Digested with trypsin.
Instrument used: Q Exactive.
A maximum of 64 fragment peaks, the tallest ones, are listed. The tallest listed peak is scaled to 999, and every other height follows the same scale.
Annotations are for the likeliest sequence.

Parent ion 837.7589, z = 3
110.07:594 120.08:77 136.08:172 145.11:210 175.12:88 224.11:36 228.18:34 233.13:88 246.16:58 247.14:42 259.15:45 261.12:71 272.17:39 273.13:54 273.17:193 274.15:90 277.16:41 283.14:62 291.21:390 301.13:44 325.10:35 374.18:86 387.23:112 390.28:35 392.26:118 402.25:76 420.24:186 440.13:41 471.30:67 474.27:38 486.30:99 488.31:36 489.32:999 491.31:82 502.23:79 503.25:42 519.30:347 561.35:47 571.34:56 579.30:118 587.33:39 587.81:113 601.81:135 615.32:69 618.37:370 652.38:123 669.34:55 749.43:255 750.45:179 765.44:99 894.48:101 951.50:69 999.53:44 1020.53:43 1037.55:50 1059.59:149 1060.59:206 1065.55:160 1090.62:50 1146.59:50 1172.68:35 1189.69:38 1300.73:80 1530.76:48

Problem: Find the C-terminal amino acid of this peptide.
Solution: Lysine (K)

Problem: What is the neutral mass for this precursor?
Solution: With 1.00728 as the proton mass, (m/z − 1.00728) × 3 = 2510.255 Da.

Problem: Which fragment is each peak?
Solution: 291.21: y1 +K(+144.10), 392.26: y2 +T, 489.32: y3 +P, 652.38: y4 +Y, 749.43: y5 +P, 999.53: y7 +YS, 1146.59: y8 +F, 273.17: b1 +(+144.10)-Q, 420.24: b2 +F, 519.30: b3 +V, 618.37: b4 +V, 765.44: b5 +F, 894.48: b6 +E, 951.50: b7 +G, 1065.55: b8 +N, 601.81: b9^2 +H, 471.30: y3-H2O, 491.31: a3, 1037.55: a8, 233.13: int. PY-CO, 247.14: int. FV, 261.12: int. PY, 273.13: int. HY-CO, 301.13: int. HY, 110.07: imm. H, 120.08: imm. F, 136.08: imm. Y, 145.11: whole tag

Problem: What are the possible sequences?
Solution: (+144.10)-QFVVFEGNHYFYSPYPTK(+144.10) - 99%

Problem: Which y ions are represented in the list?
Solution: y1, y2, y3, y4, y5, y7 and y8.

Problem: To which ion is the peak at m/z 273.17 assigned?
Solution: Ion b1 is the peak at m/z 273.17: the first residue (Q), charge 1+.

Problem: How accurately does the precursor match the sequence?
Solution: Using the theoretical m/z of 837.7577, one obtains an error of +1.4 ppm.